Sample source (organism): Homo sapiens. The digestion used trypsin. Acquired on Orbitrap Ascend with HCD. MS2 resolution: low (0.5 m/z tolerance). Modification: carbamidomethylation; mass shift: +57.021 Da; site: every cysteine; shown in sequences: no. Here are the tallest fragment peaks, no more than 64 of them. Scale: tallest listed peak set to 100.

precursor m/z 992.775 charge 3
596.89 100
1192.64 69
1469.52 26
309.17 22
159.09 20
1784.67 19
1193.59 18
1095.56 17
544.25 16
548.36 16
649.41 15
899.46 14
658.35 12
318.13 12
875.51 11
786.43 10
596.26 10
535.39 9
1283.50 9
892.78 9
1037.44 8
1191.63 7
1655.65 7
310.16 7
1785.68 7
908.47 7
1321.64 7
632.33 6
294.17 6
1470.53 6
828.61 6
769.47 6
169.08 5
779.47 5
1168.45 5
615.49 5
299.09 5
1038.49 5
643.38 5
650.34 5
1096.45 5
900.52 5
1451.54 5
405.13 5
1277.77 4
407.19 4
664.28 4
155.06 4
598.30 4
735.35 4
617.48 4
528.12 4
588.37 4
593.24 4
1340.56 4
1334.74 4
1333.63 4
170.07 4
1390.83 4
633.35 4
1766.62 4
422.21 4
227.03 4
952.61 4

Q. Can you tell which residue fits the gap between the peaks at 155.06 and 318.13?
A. For a gap of 163.07, the match is tyrosine (Y), with residue mass 163.06.

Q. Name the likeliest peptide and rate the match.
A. K[Label:13C(6)15N(2)]PEDWDEEMDGEWEPPVIQNPEYK[Label:13C(6)15N(2)] - 0.99

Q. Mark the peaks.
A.
* 596.89 = y(10)^2
* 1192.64 = y(10)
* 1469.52 = b(12)
* 159.09 = imm W
* 1784.67 = b(14)
* 1193.59 = y(10) iso1
* 1095.56 = y(9)
* 544.25 = y(4)
* 548.36 = y(9)^2
* 899.46 = y(7)
* 658.35 = y(5)
* 318.13 = y(2)
* 786.43 = y(6)
* 1283.50 = b(10)
* 892.78 = b(14)^2
* 1037.44 = b(8)
* 1655.65 = b(13)
* 1785.68 = b(14) iso1
* 908.47 = b(7)
* 1321.64 = y(11)
* 1470.53 = b(12) iso1
* 828.61 = b(13)^2
* 779.47 = b(6)
* 1168.45 = b(9)
* 1038.49 = b(8) iso1
* 1096.45 = y(9) iso1
* 900.52 = y(7) iso1
* 1451.54 = b(12)-H2O
* 664.28 = b(5)
* 155.06 = y(1)
* 735.35 = b(12)^2
* 1340.56 = b(11)
* 1766.62 = b(14)-H2O

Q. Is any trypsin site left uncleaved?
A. No site was missed.